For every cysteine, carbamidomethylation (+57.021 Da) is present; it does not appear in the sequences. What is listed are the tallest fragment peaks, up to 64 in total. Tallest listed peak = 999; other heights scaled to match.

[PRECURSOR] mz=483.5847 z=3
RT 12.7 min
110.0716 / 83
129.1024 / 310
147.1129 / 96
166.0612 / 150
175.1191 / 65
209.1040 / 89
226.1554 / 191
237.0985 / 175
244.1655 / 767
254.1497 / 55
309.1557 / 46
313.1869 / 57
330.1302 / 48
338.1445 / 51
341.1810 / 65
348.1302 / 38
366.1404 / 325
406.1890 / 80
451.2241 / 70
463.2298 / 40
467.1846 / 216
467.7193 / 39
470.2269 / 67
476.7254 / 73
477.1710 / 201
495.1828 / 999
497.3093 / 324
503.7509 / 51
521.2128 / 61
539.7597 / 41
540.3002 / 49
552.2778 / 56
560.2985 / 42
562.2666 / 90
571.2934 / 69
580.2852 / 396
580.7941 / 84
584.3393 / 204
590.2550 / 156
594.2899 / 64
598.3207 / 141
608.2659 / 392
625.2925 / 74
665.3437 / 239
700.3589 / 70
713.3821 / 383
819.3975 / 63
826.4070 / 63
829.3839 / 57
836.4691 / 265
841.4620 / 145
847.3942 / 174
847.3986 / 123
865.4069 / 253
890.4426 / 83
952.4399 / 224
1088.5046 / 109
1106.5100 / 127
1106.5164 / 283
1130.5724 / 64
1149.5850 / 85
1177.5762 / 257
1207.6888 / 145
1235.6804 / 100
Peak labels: 147.1129 [y1] | 244.1655 [y2] | 497.3093 [y5] | 584.3393 [y6] | 713.3821 [y7] | 166.0612 [b1] | 237.0985 [b2] | 366.1404 [b3] | 495.1828 [b4] | 608.2659 [b5] | 865.4069 [b7] | 952.4399 [b8] | 476.7254 [b8 2+] | 1106.5100 [b10] | 129.1024 [y1-H2O] | 226.1554 [y2-H2O] | 348.1302 [b3-H2O] | 477.1710 [b4-H2O] | 590.2550 [b5-H2O] | 847.3942 [b7-H2O] | 467.7193 [b8-H2O 2+] | 1088.5046 [b10-H2O] | 594.2899 [b11-H2O 2+] | 209.1040 [a2] | 338.1445 [a3] | 254.1497 [internal-PGV] | 330.1302 [internal-AEE] | 341.1810 [internal-SPGV] | 110.0716 [immonium H]
Match: [+27.9949]-HAEELKESPGVPK
Confidence in the match: 0.90
Elemental formula: C63H101N17O22 | Precursor mass error: +1.1 ppm | Bonds covered: 11 of 12 | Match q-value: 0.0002 | From protein: Biotin carboxylase (CHLRE_08g359350v5, A0A2K3DGE7) | Location: 485-497

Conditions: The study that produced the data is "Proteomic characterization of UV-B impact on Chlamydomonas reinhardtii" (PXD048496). The sample was prepared from Chlamydomonas reinhardtii. Digestion of the proteins employed trypsin. Spectra from Q Exactive HF.